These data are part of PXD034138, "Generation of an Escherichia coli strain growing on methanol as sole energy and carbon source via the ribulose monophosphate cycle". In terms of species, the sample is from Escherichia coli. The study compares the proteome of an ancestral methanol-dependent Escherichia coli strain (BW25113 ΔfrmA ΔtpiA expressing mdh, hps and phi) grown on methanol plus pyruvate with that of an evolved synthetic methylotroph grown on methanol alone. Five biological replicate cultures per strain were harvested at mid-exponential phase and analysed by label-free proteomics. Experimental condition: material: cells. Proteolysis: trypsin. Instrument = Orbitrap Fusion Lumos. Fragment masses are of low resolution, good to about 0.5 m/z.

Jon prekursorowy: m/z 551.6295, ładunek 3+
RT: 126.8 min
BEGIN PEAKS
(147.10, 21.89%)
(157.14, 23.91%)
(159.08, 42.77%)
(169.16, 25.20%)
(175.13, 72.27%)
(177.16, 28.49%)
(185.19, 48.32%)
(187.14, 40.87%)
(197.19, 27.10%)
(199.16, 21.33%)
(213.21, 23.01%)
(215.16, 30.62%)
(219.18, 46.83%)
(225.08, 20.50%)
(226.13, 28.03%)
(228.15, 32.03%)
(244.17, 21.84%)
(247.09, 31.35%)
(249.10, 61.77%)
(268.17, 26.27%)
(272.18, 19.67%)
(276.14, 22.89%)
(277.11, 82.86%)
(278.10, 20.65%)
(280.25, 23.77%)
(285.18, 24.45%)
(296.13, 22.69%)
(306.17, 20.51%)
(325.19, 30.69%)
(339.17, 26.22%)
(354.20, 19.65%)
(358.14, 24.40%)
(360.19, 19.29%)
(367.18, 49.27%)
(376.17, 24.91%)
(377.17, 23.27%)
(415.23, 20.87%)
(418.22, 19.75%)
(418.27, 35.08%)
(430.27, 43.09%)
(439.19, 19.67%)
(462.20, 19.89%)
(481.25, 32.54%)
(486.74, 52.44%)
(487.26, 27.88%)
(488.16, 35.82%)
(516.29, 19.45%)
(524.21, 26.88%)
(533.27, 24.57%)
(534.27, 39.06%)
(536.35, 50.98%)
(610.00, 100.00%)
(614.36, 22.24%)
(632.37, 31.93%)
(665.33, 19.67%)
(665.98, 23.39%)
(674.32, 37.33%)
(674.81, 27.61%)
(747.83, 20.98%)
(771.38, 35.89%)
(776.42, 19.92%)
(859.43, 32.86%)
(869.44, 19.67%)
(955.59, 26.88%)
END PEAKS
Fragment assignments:
y1 +R	175.13
y3 +SR	418.27
y4 +D	533.27
y5 +V	632.37
y8 +AGV	859.43
y8++	430.27
y9++ +L	486.74
y9+++	325.19
y10++ +V	536.35
y11++ +F	610.00
y12++ +E	674.32
y13++ +F	747.83
b2 +TG	159.08
b3 +F	306.17
b9++	462.20
y1-H2O	157.14
y4-NH3	516.29
y5-H2O	614.36
y9-NH3	955.59
y14++ or b7-H2O	776.42
Peptide call: TGFEFVLAGVVDSRR
Conf.: 0.99
Competing matches: none
Mods: none | Error: -0.9 ppm | Bond coverage: 11 of 14 | Protein's organism: Escherichia coli | Neutral mass: 1651.867 Da | Residues whose order the peaks leave open: T1-G2, A8-G9, S13-R14